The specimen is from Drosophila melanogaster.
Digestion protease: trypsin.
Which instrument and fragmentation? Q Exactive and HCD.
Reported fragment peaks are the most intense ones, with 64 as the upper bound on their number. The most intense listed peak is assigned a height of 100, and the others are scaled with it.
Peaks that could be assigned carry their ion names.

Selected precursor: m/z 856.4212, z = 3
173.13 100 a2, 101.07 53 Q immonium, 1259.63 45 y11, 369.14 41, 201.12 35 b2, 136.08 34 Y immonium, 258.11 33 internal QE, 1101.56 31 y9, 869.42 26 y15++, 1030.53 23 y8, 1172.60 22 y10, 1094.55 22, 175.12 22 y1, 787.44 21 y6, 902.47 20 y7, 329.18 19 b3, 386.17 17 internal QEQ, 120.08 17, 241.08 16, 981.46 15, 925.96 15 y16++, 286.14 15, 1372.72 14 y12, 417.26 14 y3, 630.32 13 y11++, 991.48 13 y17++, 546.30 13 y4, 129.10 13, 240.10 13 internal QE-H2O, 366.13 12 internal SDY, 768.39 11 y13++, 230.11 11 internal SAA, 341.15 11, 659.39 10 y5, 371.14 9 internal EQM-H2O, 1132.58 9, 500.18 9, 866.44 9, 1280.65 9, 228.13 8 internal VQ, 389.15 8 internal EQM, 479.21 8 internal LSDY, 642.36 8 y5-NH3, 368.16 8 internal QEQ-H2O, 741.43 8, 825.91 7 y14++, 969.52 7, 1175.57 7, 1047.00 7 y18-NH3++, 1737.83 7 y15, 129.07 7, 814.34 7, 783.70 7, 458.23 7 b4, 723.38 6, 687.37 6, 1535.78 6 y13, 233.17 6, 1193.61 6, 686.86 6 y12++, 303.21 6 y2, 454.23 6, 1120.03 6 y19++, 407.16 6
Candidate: TVQEQMLSDYLSAAQDQLENKR - 99%
PTMs: none
Formula: C107H175N31O40S
Monoisotopic mass: 2566.2333 Da
Precursor error: +3.3 ppm
Matched intensity: 74%
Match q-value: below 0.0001
Protein's organism: Drosophila melanogaster
Measured neutral mass: 2566.242 Da